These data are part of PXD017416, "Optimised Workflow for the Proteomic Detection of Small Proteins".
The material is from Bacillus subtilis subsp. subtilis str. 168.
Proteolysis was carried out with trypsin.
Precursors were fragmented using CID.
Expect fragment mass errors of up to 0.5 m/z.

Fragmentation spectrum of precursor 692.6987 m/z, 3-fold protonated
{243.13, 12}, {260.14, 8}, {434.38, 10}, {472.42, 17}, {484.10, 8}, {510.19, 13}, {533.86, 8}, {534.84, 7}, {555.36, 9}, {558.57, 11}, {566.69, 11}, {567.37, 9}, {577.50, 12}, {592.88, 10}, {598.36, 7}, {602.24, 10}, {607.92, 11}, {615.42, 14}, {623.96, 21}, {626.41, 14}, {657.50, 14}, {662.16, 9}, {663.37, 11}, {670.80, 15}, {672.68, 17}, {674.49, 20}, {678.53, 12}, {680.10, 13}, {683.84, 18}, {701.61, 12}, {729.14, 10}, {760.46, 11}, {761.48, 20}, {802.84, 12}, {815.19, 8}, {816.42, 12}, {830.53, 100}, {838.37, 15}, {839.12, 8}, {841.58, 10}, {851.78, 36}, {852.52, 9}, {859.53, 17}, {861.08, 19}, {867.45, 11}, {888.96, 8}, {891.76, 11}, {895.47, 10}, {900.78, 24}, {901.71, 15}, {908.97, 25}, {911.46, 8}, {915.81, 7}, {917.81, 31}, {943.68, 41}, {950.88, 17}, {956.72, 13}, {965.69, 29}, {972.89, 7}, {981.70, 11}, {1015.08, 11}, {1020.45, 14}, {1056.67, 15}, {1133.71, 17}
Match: (carb)-AQLNQYMQLIENDIVLK (0.75); else something else (0.25)
Neutral mass: 2075.074 Da
Ion assignments: b2 = 243.13, y2 = 260.14, y4 or y8++ = 472.42, b9++ = 567.37, y10++ = 592.88, b5 = 598.36, b10++ = 623.96, y6 = 701.61, b6 = 761.48, b13++ = 802.84, y7 = 830.53, b14++ = 859.53, y14++ = 861.08, y15++ = 917.81, y8 = 943.68, b16-H2O++ = 956.72, b16++ = 965.69, y16++ = 981.70, b8 = 1020.45, y9 = 1056.67, b9 = 1133.71